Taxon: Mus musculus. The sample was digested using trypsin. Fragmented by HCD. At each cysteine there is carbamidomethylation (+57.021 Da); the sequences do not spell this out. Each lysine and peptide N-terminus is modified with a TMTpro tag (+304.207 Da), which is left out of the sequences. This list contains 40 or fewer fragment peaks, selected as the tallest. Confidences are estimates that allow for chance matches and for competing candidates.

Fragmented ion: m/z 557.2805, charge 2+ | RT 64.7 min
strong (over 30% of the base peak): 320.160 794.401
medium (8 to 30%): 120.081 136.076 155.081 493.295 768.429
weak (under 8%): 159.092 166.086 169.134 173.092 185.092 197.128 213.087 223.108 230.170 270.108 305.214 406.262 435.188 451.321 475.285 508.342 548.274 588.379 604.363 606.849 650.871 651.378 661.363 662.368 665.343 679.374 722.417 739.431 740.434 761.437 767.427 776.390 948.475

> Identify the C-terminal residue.
Phenylalanine, F.

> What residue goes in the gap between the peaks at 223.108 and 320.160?
Gap of 97.052 observed, consistent with residue mass 97.053 for proline (P).

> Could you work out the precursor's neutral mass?
It comes to 1112.546 Da, via (m/z − 1.00728) × 2.

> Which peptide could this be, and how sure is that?
TSWDPGF
Reliability: 99%

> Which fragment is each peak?
120.081 imm(F) | 155.081 internal PG | 159.092 imm(W) | 166.086 y1 | 185.092 internal DP-CO | 213.087 internal DP | 223.108 y2 | 270.108 internal DPG | 305.214 whole tag | 320.160 y3 | 406.262 b1 | 435.188 y4 | 475.285 b2-H2O | 493.295 b2 | 548.274 parent-H2O++ | 651.378 a3 | 661.363 b3-H2O | 679.374 b3 | 776.390 b4-H2O | 794.401 b4 | 948.475 b6